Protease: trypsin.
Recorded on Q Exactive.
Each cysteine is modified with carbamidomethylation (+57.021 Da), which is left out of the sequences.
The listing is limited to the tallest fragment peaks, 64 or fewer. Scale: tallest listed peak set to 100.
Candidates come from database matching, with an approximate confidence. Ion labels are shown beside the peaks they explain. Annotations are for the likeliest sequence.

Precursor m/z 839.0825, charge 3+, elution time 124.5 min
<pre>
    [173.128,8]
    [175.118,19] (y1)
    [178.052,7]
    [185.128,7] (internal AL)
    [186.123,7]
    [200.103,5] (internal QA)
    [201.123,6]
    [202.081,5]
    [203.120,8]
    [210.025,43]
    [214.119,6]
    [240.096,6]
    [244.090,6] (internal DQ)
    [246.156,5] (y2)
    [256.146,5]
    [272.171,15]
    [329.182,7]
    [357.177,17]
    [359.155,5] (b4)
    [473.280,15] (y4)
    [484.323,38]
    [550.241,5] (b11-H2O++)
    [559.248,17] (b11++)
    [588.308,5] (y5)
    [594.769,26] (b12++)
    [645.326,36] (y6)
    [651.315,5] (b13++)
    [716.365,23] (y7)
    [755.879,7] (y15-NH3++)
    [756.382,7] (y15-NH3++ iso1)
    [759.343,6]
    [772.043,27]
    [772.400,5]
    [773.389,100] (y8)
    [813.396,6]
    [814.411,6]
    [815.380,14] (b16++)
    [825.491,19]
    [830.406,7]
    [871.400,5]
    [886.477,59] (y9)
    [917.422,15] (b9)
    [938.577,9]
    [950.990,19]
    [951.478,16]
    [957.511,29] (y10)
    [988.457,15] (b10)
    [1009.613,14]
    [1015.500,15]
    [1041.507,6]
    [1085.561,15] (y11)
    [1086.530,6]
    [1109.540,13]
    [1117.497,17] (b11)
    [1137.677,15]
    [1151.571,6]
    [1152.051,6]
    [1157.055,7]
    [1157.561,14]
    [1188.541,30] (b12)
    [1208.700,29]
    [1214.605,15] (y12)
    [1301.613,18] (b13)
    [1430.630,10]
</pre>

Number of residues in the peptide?
Length: 25 residues.

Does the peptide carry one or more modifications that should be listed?
The answer is no.

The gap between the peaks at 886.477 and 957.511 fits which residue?
A gap of 71.034 fits alanine (A), residue mass 71.037.

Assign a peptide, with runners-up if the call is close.
SAAETDKDVAEALEQALGAGDQVAR (confidence 99%)

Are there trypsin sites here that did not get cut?
The peptide has 1, after K7.